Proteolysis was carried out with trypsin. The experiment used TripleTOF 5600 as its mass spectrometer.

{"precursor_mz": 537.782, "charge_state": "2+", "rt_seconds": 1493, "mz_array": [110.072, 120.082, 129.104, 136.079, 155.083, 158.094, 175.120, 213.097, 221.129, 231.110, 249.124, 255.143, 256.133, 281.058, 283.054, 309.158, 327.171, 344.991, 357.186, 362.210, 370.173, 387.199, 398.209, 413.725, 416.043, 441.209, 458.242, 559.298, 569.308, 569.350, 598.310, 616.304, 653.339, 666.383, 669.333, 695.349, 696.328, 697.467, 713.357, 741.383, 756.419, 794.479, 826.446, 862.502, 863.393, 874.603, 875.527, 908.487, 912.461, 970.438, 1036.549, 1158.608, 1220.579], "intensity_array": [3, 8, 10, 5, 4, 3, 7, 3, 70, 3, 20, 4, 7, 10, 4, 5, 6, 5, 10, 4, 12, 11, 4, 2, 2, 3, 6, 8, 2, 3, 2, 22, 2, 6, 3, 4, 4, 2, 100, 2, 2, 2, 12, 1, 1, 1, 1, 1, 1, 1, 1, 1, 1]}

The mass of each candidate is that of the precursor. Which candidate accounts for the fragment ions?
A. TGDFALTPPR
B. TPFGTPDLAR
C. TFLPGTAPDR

The answer is TFLPGTAPDR, option C.

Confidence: 0.99
Fragment annotation:
120.082  immonium F
155.083  internal PG
158.094  y1-NH3
175.120  y1
221.129  a2
231.110  b2-H2O
249.124  b2
357.186  y7(2+)
362.210  b3
370.173  y3-NH3
387.199  y3
413.725  y8(2+)
441.209  y4-NH3
458.242  y4
616.304  y6
695.349  y7-H2O
696.328  y7-NH3
713.357  y7
826.446  y8